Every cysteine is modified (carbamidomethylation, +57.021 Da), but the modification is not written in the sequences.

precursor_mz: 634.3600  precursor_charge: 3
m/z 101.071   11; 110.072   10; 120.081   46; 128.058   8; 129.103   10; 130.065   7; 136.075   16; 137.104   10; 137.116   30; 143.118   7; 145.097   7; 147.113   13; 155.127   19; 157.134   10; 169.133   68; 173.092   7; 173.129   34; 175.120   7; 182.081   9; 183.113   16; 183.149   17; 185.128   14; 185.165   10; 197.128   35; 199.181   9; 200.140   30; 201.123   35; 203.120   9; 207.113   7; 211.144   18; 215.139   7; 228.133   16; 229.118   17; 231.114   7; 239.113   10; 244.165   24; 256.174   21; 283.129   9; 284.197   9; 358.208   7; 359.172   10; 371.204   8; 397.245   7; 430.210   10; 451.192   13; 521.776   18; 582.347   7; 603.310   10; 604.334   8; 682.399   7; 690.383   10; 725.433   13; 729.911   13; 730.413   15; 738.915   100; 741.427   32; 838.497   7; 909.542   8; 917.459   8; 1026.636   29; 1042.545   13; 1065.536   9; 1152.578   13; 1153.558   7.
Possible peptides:
#1 IDPVPN(deam)THPLLVFVNPK 0.99
Modified residues: deamidation on N6
Formula: C90H141N21O24
Bond coverage: 8 of 16
From protein: Diacylglycerol kinase alpha (DGKA, P23743)
Taxon: Homo sapiens
Fragment matches:
immonium H: 110.072
immonium F: 120.081
y1-H2O: 129.103
y1: 147.113
a2: 201.123
b2: 229.118
y2: 244.165
y3: 358.208
int. PN(deam)TH: 451.192
y10^2+: 582.347
y12^2+: 690.383
y13-H2O^2+: 729.911
y13-H2O^2+ isotope: 730.413
y13^2+: 738.915
y9: 1026.636

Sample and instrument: The sample under study is from Homo sapiens. Sample conditions: material: formalin-fixed paraffin-embedded tumor tissue; clinical group: diffuse large B-cell lymphoma; mixed: patient tumor and super-SILAC cell line standard; extract: tryptic peptides, strong anion exchange fractionation. Proteolysis was carried out with trypsin. Fragment ions were generated by HCD.